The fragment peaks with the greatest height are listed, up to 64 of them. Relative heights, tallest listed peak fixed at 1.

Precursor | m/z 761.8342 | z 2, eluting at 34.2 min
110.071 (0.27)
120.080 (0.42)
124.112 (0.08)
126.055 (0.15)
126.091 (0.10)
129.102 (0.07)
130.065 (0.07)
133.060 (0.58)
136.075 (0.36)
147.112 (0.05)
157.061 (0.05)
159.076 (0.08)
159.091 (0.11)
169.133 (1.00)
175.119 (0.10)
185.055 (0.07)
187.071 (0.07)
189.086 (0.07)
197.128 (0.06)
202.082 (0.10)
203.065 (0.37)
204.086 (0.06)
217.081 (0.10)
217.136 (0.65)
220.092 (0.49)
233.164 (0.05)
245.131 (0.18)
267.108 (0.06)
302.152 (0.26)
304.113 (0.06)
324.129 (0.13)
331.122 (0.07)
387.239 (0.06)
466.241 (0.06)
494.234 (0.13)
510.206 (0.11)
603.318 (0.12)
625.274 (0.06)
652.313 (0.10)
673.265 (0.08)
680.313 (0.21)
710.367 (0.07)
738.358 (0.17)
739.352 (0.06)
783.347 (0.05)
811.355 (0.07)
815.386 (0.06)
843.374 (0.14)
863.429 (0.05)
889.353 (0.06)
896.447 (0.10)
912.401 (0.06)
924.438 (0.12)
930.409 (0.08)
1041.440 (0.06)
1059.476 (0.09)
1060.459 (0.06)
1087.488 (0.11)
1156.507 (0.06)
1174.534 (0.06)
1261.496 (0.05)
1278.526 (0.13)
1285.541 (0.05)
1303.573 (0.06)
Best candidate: LMGLGEHWYSESN
Conf.: high
Molecular formula: C67H95N17O22S; Share of listed intensity explained: 53%; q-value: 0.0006; Protein match: Larval serum protein 1 alpha chain (Lsp1alpha, P11995); Residues: 257-269; Protein's organism: Drosophila melanogaster; Peptide ends: one end was not made by the enzyme; Order taken from the database: L1-M2, L4-H7, Y9-S10
Ion assignments:
110.071 (0.27) "Imm-H"
120.080 (0.42) "unknown"
124.112 (0.08) "unknown"
126.055 (0.15) "unknown"
126.091 (0.10) "unknown"
129.102 (0.07) "unknown"
130.065 (0.07) "unknown"
133.060 (0.58) "y1"
136.075 (0.36) "Imm-Y"
147.112 (0.05) "unknown"
157.061 (0.05) "unknown"
159.076 (0.08) "internal-GE-CO"
159.091 (0.11) "Imm-W"
169.133 (1.00) "unknown"
175.119 (0.10) "unknown"
185.055 (0.07) "unknown"
187.071 (0.07) "internal-GE"
189.086 (0.07) "internal-SE-CO"
197.128 (0.06) "unknown"
202.082 (0.10) "y2-H2O"
203.065 (0.37) "y2-NH3"
204.086 (0.06) "unknown"
217.081 (0.10) "internal-SE"
217.136 (0.65) "a2"
220.092 (0.49) "y2"
233.164 (0.05) "unknown"
245.131 (0.18) "b2"
267.108 (0.06) "internal-EH"
302.152 (0.26) "b3"
304.113 (0.06) "internal-SES"
324.129 (0.13) "internal-GEH"
331.122 (0.07) "y3-H2O"
387.239 (0.06) "unknown"
466.241 (0.06) "unknown"
494.234 (0.13) "unknown"
510.206 (0.11) "internal-GEHW"
603.318 (0.12) "unknown"
625.274 (0.06) "unknown"
652.313 (0.10) "unknown"
673.265 (0.08) "unknown"
680.313 (0.21) "unknown"
710.367 (0.07) "a7"
738.358 (0.17) "b7"
739.352 (0.06) "unknown"
783.347 (0.05) "unknown"
811.355 (0.07) "unknown"
815.386 (0.06) "unknown"
843.374 (0.14) "unknown"
863.429 (0.05) "unknown"
889.353 (0.06) "unknown"
896.447 (0.10) "a8"
912.401 (0.06) "unknown"
924.438 (0.12) "b8"
930.409 (0.08) "unknown"
1041.440 (0.06) "unknown"
1059.476 (0.09) "unknown"
1060.459 (0.06) "unknown"
1087.488 (0.11) "unknown"
1156.507 (0.06) "unknown"
1174.534 (0.06) "b10"
1261.496 (0.05) "unknown"
1278.526 (0.13) "y11"
1285.541 (0.05) "unknown"
1303.573 (0.06) "b11"

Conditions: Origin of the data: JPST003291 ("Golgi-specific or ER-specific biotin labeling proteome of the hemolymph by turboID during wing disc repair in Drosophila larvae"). Source species: Drosophila melanogaster. The sample was digested using trypsin. MS2 spectra: HCD, acquired on Q Exactive.